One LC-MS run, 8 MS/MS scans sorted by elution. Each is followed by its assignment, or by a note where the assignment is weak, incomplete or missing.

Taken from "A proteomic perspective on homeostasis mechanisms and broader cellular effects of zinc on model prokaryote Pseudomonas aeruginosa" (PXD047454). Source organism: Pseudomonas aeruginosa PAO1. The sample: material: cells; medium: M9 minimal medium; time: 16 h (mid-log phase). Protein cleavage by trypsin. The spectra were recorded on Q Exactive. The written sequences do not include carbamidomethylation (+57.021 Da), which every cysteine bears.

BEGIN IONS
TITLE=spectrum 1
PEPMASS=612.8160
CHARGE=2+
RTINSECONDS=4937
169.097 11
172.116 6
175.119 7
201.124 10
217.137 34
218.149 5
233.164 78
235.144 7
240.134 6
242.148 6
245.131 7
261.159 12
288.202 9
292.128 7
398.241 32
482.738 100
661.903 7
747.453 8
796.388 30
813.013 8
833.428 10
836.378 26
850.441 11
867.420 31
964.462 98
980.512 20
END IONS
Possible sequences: {"FLPAADEQIAK and a sodium ion in place of a proton (+21.982 Da), position not fixed by the fragments": 0.40}
Identified fragments:
PA internal: 169.097
y(2)-NH3: 201.124
y(2): 218.149
a(2): 233.164
PAA internal: 240.134
QI internal: 242.148
b(2): 261.159
y(9)(2+): 482.738
y(7): 796.388
y(8): 867.420
y(9): 964.462

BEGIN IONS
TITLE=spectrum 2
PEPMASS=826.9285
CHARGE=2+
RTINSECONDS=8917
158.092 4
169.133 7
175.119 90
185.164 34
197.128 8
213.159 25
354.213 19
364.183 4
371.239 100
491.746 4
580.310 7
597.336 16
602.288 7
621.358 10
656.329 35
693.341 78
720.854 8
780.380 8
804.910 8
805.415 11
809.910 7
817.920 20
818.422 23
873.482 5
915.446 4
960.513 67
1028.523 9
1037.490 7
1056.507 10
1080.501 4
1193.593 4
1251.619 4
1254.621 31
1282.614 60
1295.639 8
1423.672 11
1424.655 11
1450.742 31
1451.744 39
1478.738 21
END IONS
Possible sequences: {"LVETLDSYIPEPVR + a sodium ion in place of a proton (+21.982 Da) (site open)": 0.90}
Identified fragments:
y(1)-NH3: 158.092
PV-CO internal: 169.133
y(1): 175.119
a(2): 185.164
PV internal: 197.128
b(2): 213.159
y(3)-NH3: 354.213
b(3): 364.183
y(3): 371.239
y(5)-NH3: 580.310
y(5): 597.336
b(6): 693.341
y(12)(2+): 720.854
b(7): 780.380
precursor-H2O(2+): 817.920
precursor-H2O(2+) iso1: 818.422
y(7): 873.482
y(8): 960.513
a(11): 1254.621
b(11): 1282.614
y(12)-NH3: 1423.672
a(13): 1450.742
a(13) iso1: 1451.744
b(13): 1478.738

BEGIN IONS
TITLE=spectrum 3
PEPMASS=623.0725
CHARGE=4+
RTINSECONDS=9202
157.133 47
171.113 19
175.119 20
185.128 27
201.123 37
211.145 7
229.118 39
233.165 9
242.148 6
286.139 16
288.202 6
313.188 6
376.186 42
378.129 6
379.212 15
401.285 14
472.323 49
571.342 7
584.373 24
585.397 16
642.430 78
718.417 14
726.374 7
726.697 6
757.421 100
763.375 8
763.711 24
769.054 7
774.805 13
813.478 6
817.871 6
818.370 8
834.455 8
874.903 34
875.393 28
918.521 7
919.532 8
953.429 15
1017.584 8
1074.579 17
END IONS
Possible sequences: {"ALQAIEGLKGDNEEQNVGIALLR, carrying a calcium ion in place of two protons (+37.947 Da) at an undetermined site": 0.40}
Identified fragments:
a(2): 157.133
y(1): 175.119
b(2): 185.128
GIA internal: 242.148
y(2): 288.202
b(3): 313.188
y(3): 401.285
y(4): 472.323
y(5): 585.397
y(6): 642.430
y(20)(3+): 726.374
y(21)(3+): 769.054
b(15)(2+): 817.871
b(15)(2+) iso1: 818.370
b(16)(2+): 874.903

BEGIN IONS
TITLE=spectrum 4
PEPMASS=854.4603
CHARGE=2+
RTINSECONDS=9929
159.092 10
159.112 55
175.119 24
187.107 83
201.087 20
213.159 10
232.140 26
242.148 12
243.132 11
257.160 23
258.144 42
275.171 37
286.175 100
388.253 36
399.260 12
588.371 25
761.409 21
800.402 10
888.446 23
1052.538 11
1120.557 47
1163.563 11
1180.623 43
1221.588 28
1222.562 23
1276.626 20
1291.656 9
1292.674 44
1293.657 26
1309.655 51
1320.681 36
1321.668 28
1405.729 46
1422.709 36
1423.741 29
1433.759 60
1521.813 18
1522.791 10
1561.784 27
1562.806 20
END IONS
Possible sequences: {"SVVLEEQVVDTVLQK with a sodium ion in place of a proton (+21.982 Da); the site is not settled": 0.90}
Identified fragments:
a(2): 159.112
b(2): 187.107
VL internal: 213.159
LQ internal: 242.148
LE internal: 243.132
y(2)-H2O: 257.160
y(2)-NH3: 258.144
y(2): 275.171
b(3): 286.175
y(3): 388.253
b(4): 399.260
y(5): 588.371
y(13)(2+): 761.409
b(10): 1120.557
y(10): 1180.623
b(11): 1221.588
y(11)-H2O: 1291.656
a(12): 1292.674
y(11): 1309.655
b(12): 1320.681
y(12)-NH3: 1405.729
b(13): 1433.759
y(13): 1521.813
b(14): 1561.784

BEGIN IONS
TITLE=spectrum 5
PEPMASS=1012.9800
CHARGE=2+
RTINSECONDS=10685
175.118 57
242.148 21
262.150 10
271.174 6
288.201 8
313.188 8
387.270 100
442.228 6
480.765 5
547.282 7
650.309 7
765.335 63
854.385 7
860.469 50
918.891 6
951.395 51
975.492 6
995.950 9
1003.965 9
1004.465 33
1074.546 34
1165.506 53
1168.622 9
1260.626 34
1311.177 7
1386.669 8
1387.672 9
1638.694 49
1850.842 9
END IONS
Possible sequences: {"LQAEVSDADVDNMLDVLR plus a sodium ion in place of a proton (+21.982 Da), site not determined": 0.90}
Identified fragments:
y(1): 175.118
b(2): 242.148
y(2)-NH3: 271.174
y(2): 288.201
b(3): 313.188
y(3): 387.270
b(6): 650.309
b(7): 765.335
y(7): 860.469
b(9): 951.395
y(8): 975.492
precursor-H2O(2+): 1003.965
precursor-NH3(2+): 1004.465
y(9): 1074.546
b(11): 1165.506
y(11): 1260.626
b(15): 1638.694
b(17): 1850.842

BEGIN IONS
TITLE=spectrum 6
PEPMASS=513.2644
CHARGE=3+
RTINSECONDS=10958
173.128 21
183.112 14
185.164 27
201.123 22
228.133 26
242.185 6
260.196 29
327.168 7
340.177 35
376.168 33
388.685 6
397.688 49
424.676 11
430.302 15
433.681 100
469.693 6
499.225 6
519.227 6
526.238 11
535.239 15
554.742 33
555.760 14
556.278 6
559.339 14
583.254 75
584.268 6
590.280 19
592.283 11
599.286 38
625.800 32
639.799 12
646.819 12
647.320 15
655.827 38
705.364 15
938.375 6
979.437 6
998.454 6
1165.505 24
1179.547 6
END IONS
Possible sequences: {"GAVISLGDDIEGILK with a calcium ion in place of two protons (+37.947 Da); the site is not settled": 0.90}
Identified fragments:
b(3): 228.133
y(2)-H2O: 242.185
y(2): 260.196
y(4): 430.302
y(9)(2+): 499.225
y(10)(2+): 555.760
y(5): 559.339
y(11)-H2O(2+): 590.280
y(11)(2+): 599.286
y(12)-H2O(2+): 646.819
y(12)-NH3(2+): 647.320
y(12)(2+): 655.827
y(13)(2+): 705.364
b(10): 979.437
b(12): 1165.505
y(11)-H2O: 1179.547

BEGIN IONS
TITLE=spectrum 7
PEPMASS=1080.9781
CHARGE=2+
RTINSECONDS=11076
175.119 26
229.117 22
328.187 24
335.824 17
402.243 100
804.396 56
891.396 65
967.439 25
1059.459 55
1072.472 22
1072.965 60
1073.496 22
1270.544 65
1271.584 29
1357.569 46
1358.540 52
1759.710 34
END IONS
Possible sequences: {"VEVVTPEDYMGDVMGDLNR and a sodium ion in place of a proton (+21.982 Da), position not fixed by the fragments": 0.40}
Identified fragments:
y(1): 175.119
b(2): 229.117
b(3): 328.187
y(3): 402.243
y(7): 804.396
b(8): 891.396
precursor-NH3(2+): 1072.472
y(11): 1270.544
b(12): 1357.569
b(16): 1759.710

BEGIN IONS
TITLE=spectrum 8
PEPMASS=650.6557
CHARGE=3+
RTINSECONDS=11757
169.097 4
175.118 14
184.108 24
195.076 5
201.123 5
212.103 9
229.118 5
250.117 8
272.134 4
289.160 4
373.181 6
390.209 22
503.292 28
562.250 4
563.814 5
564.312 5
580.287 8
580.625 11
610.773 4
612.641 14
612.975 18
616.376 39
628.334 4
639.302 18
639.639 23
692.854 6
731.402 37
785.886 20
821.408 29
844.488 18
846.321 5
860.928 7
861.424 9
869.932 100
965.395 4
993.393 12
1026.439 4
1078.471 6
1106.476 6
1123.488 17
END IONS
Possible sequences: {"NPPAGEEEFLLDLITNR and a sodium ion in place of a proton (+21.982 Da), position not fixed by the fragments": 0.90}
Identified fragments:
PA internal: 169.097
y(1): 175.118
a(2): 184.108
b(2)-NH3: 195.076
LD-CO internal: 201.123
b(2): 212.103
LD internal: 229.118
y(2)-NH3: 272.134
y(2): 289.160
y(3)-NH3: 373.181
y(3): 390.209
y(4): 503.292
y(15)(3+): 580.287
y(15)(3+) iso1: 580.625
y(16)(3+): 612.641
y(16)(3+) iso1: 612.975
y(5): 616.376
y(10)(2+): 628.334
y(11)(2+): 692.854
y(6): 731.402
y(13)(2+): 785.886
y(14)(2+): 821.408
y(7): 844.488
b(8): 846.321
y(15)-H2O(2+): 860.928
y(15)-NH3(2+): 861.424
y(15)(2+): 869.932
a(9): 965.395
b(9): 993.393
a(10): 1078.471
b(10): 1106.476